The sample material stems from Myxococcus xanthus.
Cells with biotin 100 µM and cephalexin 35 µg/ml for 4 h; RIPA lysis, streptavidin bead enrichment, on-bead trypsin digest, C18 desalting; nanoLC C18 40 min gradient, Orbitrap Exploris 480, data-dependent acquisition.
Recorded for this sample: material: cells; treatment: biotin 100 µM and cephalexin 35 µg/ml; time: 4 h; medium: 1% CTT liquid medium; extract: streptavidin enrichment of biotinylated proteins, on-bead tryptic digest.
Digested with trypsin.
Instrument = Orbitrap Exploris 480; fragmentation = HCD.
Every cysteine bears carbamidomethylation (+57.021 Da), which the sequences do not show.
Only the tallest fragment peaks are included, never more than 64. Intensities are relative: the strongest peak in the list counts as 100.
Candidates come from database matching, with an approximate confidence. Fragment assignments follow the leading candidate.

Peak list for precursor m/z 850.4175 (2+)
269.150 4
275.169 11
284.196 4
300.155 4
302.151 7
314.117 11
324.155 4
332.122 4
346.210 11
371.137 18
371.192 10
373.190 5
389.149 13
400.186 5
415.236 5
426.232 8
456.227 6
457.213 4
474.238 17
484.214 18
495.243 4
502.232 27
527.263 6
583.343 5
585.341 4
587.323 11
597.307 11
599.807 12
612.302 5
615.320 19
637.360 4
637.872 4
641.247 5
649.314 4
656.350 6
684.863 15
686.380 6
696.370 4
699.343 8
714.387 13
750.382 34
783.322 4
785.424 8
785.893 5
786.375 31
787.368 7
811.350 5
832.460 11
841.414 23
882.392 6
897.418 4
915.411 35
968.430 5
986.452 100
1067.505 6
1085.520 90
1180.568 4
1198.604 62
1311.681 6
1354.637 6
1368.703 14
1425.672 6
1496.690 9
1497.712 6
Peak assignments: 275.169 = y3, 346.210 = y4, 612.302 = y6, 699.343 = y7, 786.375 = y8, 915.411 = y9, 986.452 = y10, 1085.520 = y11, 1198.604 = y12, 599.807 = y12^2+, 1311.681 = y13, 656.350 = y13^2+, 1368.703 = y14, 684.863 = y14^2+, 750.382 = y15^2+, 785.893 = y16^2+, 332.122 = b3, 389.149 = b4, 502.232 = b5, 615.320 = b6, 714.387 = b7, 785.424 = b8, 1354.637 = b13, 1425.672 = b14, 1496.690 = b15, 897.418 = y9-H2O, 968.430 = y10-H2O, 1067.505 = y11-H2O, 314.117 = b3-H2O, 371.137 = b4-H2O, 484.214 = b5-H2O, 597.307 = b6-H2O, 696.370 = b7-H2O, 474.238 = a5, 587.323 = a6, 841.414 = prec-H2O^2+, 284.196 = int(GLL), 300.155 = int(VAE), 302.151 = int(MGL), 373.190 = int(AMGL), 415.236 = int(MGLL)
Leading candidate: EAMGLLVAESSHEAAGK (99%)
Modified residues: none | Intensity explained: 85% | Precursor neutral mass: 1698.820 Da | Residues the ladder does not order: H12-E13, G16-K17